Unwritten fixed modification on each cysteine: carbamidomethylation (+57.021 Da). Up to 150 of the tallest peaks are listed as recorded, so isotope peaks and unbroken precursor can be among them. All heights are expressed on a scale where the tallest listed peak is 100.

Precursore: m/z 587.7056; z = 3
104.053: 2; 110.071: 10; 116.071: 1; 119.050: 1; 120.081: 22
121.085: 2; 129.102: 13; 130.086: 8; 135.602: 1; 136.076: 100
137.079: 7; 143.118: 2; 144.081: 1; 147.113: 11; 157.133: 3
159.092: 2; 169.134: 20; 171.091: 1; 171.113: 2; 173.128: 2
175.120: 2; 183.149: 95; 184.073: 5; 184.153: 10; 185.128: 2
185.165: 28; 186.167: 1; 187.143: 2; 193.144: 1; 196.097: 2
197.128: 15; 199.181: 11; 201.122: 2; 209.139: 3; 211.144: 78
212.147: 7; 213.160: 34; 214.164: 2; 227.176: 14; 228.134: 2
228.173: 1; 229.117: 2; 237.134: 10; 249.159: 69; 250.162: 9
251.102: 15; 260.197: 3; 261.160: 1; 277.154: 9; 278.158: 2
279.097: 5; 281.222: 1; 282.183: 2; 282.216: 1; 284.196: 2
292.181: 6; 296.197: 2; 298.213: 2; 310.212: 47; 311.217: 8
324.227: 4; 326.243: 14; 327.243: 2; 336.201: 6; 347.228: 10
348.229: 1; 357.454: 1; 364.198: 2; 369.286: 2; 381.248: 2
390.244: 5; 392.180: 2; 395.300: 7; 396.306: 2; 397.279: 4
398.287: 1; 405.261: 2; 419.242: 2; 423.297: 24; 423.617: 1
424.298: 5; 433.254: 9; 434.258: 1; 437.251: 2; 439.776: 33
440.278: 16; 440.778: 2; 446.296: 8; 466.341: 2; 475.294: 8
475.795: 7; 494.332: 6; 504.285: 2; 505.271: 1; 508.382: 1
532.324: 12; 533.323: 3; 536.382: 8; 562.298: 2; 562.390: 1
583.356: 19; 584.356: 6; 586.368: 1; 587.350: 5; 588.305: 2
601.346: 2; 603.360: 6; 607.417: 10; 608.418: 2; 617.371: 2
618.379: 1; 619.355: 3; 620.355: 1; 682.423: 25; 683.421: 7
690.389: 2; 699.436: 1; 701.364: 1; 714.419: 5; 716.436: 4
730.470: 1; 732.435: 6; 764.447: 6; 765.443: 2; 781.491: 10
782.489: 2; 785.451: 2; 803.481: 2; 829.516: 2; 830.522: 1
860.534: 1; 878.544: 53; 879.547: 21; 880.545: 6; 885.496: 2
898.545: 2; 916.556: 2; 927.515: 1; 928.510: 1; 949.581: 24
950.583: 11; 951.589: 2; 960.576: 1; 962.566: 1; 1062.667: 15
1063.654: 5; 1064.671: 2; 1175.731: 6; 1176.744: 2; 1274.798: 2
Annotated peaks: 147.113 y1 +K, 260.197 y2 +L, 347.228 y3 +S, 446.296 y4 +V, 583.356 y5 +H, 292.181 y5++, 682.423 y6 +V, 781.491 y7 +V, 878.544 y8 +P, 439.776 y8++, 949.581 y9 +A, 475.294 y9++, 1062.667 y10 +L, 277.154 b2 +YL, 699.436 b6, 129.102 y1-H2O, 130.086 y1-NH3, 860.534 y8-H2O, 249.159 a2, 157.133 int. LA-CO, 169.134 int. PV-CO, 173.128 int. SL-CO, 183.149 int. LP-CO, 185.128 int. LA, 185.165 int. IV-CO, 197.128 int. PV, 199.181 int. LL-CO, 201.122 int. SL, 209.139 int. VH-CO, 211.144 int. LP, 213.160 int. IV, 227.176 int. LL, 237.134 int. VH, 282.183 int. LAP, 296.197 int. PVV, 298.213 int. LLA, 310.212 int. PIV, 324.227 int. LPI, 326.243 int. IVL, 336.201 int. VVH, 381.248 int. LAPV, 397.279 int. VLLA, 423.297 int. LPIV, 433.254 int. PVVH, 437.251 int. HVSL, 532.324 int. PVVHV, 536.382 int. PIVLL, 607.417 int. PIVLLA, 619.355 int. PVVHVS, 110.071 imm(H), 136.076 imm(Y), 137.079 imm(Y) isotope, 184.153 int. LP-CO isotope, 186.167 int. IV-CO isotope, 212.147 int. LP isotope, 214.164 int. IV isotope, 250.162 a2 isotope, 278.158 b2 isotope, 311.217 int. PIV isotope, 327.243 int. IVL isotope, 348.229 y3 isotope, 424.298 int. LPIV isotope, 434.258 int. PVVH isotope, 440.278 y8++ isotope, 440.778 y8++ 2nd isotope, 475.795 y9++ isotope, 533.323 int. PVVHV isotope, 584.356 y5 isotope, 608.418 int. PIVLLA isotope, 620.355 int. PVVHVS isotope, 683.421 y6 isotope, 782.489 y7 isotope, 879.547 y8 isotope, 880.545 y8 2nd isotope, 950.583 y9 isotope, 951.589 y9 2nd isotope
Ranked matches:
  YLPIVLLAPVVHVSLK (prob. 99%)
Calculated monoisotopic mass: 1760.0964 Da
Intensity explained: 84%
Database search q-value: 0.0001
From protein: histidine kinase (os-1, Q1K908)
Position in protein: 1028-1043
Precursor neutral mass: 1760.095 Da
Residues whose order the peaks leave open: Y1-L2, P3-L6

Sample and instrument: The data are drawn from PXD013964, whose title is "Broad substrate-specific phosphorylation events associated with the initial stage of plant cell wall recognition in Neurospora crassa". Sample species: Neurospora crassa. Enzyme: trypsin. Tandem mass spectra were obtained on Q Exactive.